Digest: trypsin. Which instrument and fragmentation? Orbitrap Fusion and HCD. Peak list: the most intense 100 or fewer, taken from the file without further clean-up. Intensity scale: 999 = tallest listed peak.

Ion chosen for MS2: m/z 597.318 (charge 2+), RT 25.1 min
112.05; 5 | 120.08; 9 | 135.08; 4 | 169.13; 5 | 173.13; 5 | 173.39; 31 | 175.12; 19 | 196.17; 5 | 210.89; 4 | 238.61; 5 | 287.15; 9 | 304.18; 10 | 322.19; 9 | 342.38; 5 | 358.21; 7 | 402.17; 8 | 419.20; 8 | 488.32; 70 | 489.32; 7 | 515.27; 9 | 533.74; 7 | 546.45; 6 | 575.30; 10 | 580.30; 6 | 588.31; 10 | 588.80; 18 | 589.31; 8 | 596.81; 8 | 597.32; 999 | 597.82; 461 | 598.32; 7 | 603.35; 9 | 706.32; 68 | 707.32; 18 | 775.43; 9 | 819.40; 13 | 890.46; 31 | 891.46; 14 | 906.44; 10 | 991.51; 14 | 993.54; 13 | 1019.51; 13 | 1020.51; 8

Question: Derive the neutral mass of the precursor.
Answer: It comes to 1192.621 Da, via (m/z − 1.00728) × 2.

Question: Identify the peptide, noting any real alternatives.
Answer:
  FRDATDLSLR - 0.99

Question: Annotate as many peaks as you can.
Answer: 175.12 [y1] | 488.32 [y4] | 603.35 [y5] | 775.43 [y7] | 890.46 [y8] | 304.18 [b2] | 706.32 [b6] | 819.40 [b7] | 906.44 [b8] | 1019.51 [b9] | 358.21 [y3-17] | 515.27 [y9-17^2+] | 287.15 [b2-17] | 402.17 [b3-17] | 588.31 [prec-18^2+] | 588.80 [prec-17^2+] | 597.32 [prec^2+] | 120.08 [F immonium] | 489.32 [y4 iso1] | 589.31 [prec-17^2+ iso1] | 597.82 [prec^2+ iso1] | 598.32 [prec^2+ iso2] | 707.32 [b6 iso1] | 891.46 [y8 iso1] | 1020.51 [b9 iso1]